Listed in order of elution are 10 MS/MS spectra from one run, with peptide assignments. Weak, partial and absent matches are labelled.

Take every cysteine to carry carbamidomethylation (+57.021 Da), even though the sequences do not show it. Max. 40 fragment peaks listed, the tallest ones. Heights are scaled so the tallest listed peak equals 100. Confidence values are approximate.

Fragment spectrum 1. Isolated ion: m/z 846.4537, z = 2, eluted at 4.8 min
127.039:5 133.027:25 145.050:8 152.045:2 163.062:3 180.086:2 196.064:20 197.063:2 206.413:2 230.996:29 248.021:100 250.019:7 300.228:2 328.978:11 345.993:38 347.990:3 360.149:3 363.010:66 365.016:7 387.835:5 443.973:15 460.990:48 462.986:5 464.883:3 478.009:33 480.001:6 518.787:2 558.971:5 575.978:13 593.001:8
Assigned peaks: no ion series assigned
Interpretation: no peptide assigned

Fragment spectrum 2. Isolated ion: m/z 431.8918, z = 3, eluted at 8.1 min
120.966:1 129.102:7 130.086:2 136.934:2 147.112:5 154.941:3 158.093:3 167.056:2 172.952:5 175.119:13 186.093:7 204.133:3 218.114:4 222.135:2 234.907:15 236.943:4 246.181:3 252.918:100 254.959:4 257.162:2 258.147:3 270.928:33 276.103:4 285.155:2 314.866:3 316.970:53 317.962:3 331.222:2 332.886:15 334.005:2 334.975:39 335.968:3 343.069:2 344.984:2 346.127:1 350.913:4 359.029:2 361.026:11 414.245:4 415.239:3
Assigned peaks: no ion series assigned
Interpretation: unknown

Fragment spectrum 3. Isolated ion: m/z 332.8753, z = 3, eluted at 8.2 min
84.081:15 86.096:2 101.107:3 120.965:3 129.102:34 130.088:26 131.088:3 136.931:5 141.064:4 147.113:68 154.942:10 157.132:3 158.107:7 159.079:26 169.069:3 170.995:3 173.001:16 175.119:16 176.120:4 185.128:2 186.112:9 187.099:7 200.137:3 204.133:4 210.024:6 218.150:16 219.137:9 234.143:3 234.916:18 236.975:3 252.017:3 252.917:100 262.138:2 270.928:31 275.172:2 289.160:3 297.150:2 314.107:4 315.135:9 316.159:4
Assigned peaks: no ion series assigned
Interpretation: no confident match

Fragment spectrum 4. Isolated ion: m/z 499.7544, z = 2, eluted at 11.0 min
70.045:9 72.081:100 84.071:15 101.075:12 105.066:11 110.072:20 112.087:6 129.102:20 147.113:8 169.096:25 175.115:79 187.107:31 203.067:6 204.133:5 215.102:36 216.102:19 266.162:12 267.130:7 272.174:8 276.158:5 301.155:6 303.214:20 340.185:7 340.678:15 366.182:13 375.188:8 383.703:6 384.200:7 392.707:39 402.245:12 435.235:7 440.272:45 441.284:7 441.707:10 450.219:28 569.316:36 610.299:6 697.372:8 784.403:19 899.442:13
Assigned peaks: no ion series assigned
Interpretation: no peptide assigned

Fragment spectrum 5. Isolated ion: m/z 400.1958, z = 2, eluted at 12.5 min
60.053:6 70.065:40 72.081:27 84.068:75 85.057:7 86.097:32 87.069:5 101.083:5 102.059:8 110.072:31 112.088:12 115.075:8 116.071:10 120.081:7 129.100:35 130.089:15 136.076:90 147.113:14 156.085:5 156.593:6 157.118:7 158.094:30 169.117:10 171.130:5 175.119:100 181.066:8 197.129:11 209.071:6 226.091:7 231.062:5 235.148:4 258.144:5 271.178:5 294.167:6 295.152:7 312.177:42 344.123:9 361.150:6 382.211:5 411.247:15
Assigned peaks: no ion series assigned
Interpretation: no reliable match

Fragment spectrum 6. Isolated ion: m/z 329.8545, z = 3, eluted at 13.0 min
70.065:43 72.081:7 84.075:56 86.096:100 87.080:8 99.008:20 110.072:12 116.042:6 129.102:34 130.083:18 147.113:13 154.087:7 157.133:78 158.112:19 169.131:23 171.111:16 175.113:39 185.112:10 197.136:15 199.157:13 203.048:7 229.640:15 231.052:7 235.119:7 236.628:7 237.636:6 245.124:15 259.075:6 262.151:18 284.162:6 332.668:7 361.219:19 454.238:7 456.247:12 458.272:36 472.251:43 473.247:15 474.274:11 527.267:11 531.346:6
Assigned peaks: {"147.113": "y1 +K", "456.247": "b4", "129.102": "y1-H2O", "72.081": "imm. V", "86.096": "imm. L/I"}
Interpretation: ILNDVSQAK - 0.40; alternatively something else - 0.60

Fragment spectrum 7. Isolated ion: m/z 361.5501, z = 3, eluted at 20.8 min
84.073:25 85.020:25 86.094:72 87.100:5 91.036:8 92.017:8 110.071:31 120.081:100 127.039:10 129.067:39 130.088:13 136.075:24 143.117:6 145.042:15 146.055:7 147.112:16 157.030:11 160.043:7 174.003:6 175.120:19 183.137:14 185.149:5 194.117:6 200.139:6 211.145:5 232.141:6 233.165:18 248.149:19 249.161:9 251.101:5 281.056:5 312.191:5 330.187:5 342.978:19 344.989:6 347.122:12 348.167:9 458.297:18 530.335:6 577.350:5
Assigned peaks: no ion series assigned
Interpretation: none found

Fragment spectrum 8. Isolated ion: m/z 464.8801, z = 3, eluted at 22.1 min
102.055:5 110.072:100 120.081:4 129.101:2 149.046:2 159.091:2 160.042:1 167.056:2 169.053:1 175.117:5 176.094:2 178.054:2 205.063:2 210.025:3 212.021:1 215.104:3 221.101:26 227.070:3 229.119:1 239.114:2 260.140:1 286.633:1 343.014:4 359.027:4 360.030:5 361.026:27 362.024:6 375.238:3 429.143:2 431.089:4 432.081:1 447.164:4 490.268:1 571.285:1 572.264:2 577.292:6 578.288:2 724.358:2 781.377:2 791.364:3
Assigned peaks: no ion series assigned
Interpretation: no reliable match

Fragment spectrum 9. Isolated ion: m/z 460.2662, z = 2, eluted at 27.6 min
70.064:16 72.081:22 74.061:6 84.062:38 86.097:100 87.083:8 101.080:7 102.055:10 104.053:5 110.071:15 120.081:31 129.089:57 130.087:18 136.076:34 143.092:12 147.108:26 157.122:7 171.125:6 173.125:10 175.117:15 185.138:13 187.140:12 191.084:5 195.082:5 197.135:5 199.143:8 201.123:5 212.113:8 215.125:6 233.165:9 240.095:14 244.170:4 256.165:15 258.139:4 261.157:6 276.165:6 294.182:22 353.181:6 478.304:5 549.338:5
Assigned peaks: {"294.182": "y2 +FK", "478.304": "y4 +AI", "549.338": "y5 +A", "130.087": "y1-NH3", "240.095": "b2-H2O", "353.181": "b3-H2O", "102.055": "a1", "256.165": "int(LAA)", "86.097": "imm. L/I", "120.081": "imm. F"}
Interpretation: EQLAAIFK - 0.70; alternatively something else - 0.30

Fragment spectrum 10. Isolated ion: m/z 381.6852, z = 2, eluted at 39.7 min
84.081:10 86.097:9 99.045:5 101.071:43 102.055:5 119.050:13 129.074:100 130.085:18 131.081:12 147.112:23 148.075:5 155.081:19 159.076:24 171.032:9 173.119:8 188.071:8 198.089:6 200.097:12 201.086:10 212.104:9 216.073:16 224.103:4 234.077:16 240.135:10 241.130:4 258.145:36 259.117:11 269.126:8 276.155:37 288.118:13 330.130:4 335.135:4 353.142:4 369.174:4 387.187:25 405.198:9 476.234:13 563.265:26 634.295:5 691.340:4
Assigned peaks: {"147.112": "y1 +K", "276.155": "y2 +E", "405.198": "y3 +E", "476.234": "y4 +A", "563.265": "y5 +S", "130.085": "y1-NH3", "258.145": "y2-H2O", "387.187": "y3-H2O", "269.126": "b3-H2O", "101.071": "a1", "131.081": "int(AS-CO)", "159.076": "int(AS)", "201.086": "int(AE)", "288.118": "int(SAE)", "330.130": "int(AEE)", "84.081": "imm. K-NH3", "102.055": "imm. E"}
Interpretation: QASAEEK - 0.95
Theoretical neutral mass: 761.3555 Da
Error: +0.4 ppm
Bonds covered: 5 of 6

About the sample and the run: organism=Mus musculus. The study asks how diabetes changes the retinal proteome and O-glycoproteome in mice. Retinas from streptozotocin-induced diabetic and vehicle-treated control mice were taken 12 weeks after injection and analysed by global GeLC-MS/MS proteomics, with a separate O-glycan enriched workflow. Conditions of this sample: strain: C57BL/6J; material: retina; extract: global proteome (no glycan enrichment). The peptides result from digestion with trypsin. Which instrument? LTQ Orbitrap Velos.